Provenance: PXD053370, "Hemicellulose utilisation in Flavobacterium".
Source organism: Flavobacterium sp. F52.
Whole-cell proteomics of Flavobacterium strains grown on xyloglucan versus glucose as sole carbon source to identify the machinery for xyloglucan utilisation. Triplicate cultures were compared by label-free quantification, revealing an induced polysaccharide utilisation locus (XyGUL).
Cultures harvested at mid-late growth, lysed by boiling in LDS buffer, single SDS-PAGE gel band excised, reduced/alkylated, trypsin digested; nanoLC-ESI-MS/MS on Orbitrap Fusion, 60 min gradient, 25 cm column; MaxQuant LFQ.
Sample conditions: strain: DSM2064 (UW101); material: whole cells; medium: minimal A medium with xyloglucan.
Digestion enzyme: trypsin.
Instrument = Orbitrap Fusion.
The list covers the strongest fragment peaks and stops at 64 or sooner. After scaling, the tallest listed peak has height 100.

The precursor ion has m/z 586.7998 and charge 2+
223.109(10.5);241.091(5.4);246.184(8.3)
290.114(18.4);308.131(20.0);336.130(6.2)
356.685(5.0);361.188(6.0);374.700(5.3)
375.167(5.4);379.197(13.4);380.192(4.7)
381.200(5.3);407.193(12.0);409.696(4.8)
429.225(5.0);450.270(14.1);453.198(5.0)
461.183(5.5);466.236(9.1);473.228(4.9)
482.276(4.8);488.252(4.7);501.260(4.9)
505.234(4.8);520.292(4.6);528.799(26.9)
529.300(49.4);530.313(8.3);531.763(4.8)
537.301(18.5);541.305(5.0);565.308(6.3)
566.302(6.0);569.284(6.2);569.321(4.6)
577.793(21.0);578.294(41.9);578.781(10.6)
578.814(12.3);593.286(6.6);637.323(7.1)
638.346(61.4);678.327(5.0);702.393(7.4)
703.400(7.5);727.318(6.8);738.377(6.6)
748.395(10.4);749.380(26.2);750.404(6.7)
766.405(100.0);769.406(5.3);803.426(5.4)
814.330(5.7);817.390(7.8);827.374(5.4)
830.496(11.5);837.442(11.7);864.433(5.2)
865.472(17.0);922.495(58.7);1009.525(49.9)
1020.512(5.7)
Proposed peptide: YSGVQTSGFVK 99%
PTMs: none; Elemental formula: C53H81N13O17; Precursor mass error: -2.0 ppm; Bond coverage: 8 of 10; Measured neutral mass: 1171.585 Da
Peak annotations:
223.109(10.5) <a2>;241.091(5.4) <unassigned>;246.184(8.3) <y2>
290.114(18.4) <b3-H2O>;308.131(20.0) <unassigned>;336.130(6.2) <unassigned>
356.685(5.0) <unassigned>;361.188(6.0) <unassigned>;374.700(5.3) <y7-H2O++>
375.167(5.4) <unassigned>;379.197(13.4) <a4>;380.192(4.7) <unassigned>
381.200(5.3) <unassigned>;407.193(12.0) <b4>;409.696(4.8) <unassigned>
429.225(5.0) <unassigned>;450.270(14.1) <y4>;453.198(5.0) <unassigned>
461.183(5.5) <unassigned>;466.236(9.1) <unassigned>;473.228(4.9) <unassigned>
482.276(4.8) <unassigned>;488.252(4.7) <unassigned>;501.260(4.9) <unassigned>
505.234(4.8) <unassigned>;520.292(4.6) <unassigned>;528.799(26.9) <unassigned>
529.300(49.4) <unassigned>;530.313(8.3) <unassigned>;531.763(4.8) <unassigned>
537.301(18.5) <y5>;541.305(5.0) <unassigned>;565.308(6.3) <unassigned>
566.302(6.0) <unassigned>;569.284(6.2) <unassigned>;569.321(4.6) <unassigned>
577.793(21.0) <p-H2O++>;578.294(41.9) <unassigned>;578.781(10.6) <unassigned>
578.814(12.3) <unassigned>;593.286(6.6) <unassigned>;637.323(7.1) <unassigned>
638.346(61.4) <y6>;678.327(5.0) <unassigned>;702.393(7.4) <unassigned>
703.400(7.5) <unassigned>;727.318(6.8) <unassigned>;738.377(6.6) <unassigned>
748.395(10.4) <y7-H2O>;749.380(26.2) <y7-NH3>;750.404(6.7) <unassigned>
766.405(100.0) <y7>;769.406(5.3) <unassigned>;803.426(5.4) <unassigned>
814.330(5.7) <unassigned>;817.390(7.8) <unassigned>;827.374(5.4) <unassigned>
830.496(11.5) <unassigned>;837.442(11.7) <unassigned>;864.433(5.2) <unassigned>
865.472(17.0) <y8>;922.495(58.7) <y9>;1009.525(49.9) <y10>
1020.512(5.7) <unassigned>